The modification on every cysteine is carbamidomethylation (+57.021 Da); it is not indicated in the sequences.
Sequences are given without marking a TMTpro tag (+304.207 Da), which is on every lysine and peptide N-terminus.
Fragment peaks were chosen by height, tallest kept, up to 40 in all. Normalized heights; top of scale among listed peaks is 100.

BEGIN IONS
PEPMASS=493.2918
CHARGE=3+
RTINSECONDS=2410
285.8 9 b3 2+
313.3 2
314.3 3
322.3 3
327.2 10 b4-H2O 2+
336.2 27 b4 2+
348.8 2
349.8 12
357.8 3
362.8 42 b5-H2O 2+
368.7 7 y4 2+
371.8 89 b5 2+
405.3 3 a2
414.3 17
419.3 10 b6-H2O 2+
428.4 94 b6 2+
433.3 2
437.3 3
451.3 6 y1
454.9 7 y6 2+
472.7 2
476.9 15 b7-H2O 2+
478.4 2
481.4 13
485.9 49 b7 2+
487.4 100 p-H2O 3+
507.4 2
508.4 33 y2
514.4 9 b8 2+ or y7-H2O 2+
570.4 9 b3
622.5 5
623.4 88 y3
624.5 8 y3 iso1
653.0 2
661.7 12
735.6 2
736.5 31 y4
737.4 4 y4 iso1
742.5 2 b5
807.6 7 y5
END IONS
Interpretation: GAHTALDGK
Match confidence: secure
Lower-ranked matches: none in contention
PTMs: only the fixed ones; Molecular formula: C52[13C]14H110N14[15N]4O19; Calculated mass: 1476.8546 Da; Error: -0.7 ppm; Source protein: ABC transporter substrate-binding protein (DEJ46_09215, A0A5P2ANW0); Precursor neutral mass: 1476.854 Da; Order taken from the database: G1-H3

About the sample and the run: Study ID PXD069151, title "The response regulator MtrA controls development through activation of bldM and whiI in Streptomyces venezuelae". Sampled organism(s): Streptomyces venezuelae. The study asks how the response regulator MtrA controls development in Streptomyces venezuelae, whose deletion mutant is bald on R2YE but sporulates on MYM agar. Wild-type and mtrA deletion strains were grown on MYM or R2YE (without glucose) agar and compared by TMT-multiplexed proteomics. Experimental condition: strain: NRRL B-65442; material: mycelium from agar colonies; time: 5 days; mixed channels: wild type and mtrA deletion, each on MYM agar and R2YE agar; genome: NZ_CP018074.1. The protease here was trypsin. The spectra come from Orbitrap Eclipse, and fragmentation was by CID. Expect fragment mass errors of up to 0.5 m/z.